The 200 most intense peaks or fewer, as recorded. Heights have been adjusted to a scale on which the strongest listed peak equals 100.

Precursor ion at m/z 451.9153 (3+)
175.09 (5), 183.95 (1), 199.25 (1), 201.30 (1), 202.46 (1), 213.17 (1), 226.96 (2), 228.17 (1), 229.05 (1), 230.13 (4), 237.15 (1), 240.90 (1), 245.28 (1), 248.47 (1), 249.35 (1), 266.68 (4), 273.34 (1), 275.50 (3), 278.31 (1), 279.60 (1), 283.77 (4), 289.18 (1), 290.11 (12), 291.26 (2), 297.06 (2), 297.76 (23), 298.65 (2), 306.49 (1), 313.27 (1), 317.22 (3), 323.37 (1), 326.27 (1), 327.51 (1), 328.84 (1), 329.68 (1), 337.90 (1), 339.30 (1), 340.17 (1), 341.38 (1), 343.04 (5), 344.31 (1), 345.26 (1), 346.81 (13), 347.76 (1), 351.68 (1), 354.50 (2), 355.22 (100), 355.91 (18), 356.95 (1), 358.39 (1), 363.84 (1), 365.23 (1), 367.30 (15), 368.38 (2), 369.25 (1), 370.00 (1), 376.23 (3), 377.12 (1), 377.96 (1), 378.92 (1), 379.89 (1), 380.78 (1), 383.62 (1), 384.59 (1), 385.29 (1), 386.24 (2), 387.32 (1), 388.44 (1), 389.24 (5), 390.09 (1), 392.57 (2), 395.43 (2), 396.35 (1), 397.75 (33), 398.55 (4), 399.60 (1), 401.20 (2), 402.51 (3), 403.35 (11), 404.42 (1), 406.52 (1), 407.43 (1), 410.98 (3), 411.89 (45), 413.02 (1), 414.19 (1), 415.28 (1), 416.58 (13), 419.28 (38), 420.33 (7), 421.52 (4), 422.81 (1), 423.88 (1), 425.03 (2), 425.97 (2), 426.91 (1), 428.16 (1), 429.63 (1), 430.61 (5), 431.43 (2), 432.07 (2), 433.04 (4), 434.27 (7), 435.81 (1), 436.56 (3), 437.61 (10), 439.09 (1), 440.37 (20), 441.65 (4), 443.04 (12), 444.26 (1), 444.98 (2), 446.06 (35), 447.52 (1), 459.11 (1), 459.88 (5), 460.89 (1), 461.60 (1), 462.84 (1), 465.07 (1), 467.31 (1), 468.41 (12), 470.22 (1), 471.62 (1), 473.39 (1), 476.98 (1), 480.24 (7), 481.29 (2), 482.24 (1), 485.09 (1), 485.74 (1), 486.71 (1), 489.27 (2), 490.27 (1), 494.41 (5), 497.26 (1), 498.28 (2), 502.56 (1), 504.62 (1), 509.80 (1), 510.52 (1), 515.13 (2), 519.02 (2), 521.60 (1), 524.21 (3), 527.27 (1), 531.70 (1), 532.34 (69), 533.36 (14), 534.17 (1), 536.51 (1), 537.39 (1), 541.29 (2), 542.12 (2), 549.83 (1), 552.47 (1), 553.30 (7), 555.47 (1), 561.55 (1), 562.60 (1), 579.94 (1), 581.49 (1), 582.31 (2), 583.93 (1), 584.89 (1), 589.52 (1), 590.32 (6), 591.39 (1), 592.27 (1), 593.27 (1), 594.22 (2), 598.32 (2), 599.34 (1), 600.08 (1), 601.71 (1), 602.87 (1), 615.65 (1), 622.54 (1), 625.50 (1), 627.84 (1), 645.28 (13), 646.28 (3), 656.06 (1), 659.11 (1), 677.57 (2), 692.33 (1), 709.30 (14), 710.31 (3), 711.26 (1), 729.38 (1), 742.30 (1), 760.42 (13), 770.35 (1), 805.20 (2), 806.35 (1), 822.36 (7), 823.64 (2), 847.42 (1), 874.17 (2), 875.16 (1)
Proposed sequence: [+229.1629]-HLNDLLEDR [almost certain]
Chemical formula: C55[13C]4H97N16[15N]O19; Precursor error: -0.8 ppm; Backbone bonds with an ion: 8 of 8
Peak labels: 175.09 is y1, 290.11 is y2, 419.28 is y3, 532.34 is y4, 266.68 is y4 2+, 645.28 is y5, 760.42 is y6, 437.61 is y7 2+, 494.41 is y8 2+, 367.30 is b1, 480.24 is b2, 297.76 is b3 2+, 709.30 is b4, 355.22 is b4 2+, 822.36 is b5, 411.89 is b5 2+, 468.41 is b6 2+, 590.32 is b8 2+, 401.20 is y3-H2O, 446.06 is prec-H2O 3+, 368.38 is b1 isotope, 420.33 is y3 isotope, 481.29 is b2 isotope, 533.36 is y4 isotope, 646.28 is y5 isotope, 710.31 is b4 isotope

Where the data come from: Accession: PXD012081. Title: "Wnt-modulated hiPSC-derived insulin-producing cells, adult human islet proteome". Organism: Homo sapiens. Sample details: run type: fraction series; material: hiPSC-derived pancreatic endocrine cells and adult pancreatic islets (mixed in TMT pool); extract: basic pH reversed-phase peptide fraction. Protease: trypsin. Instrument used: Orbitrap Fusion. Fragmentation used: CID. Fragment tolerance: 0.5 m/z.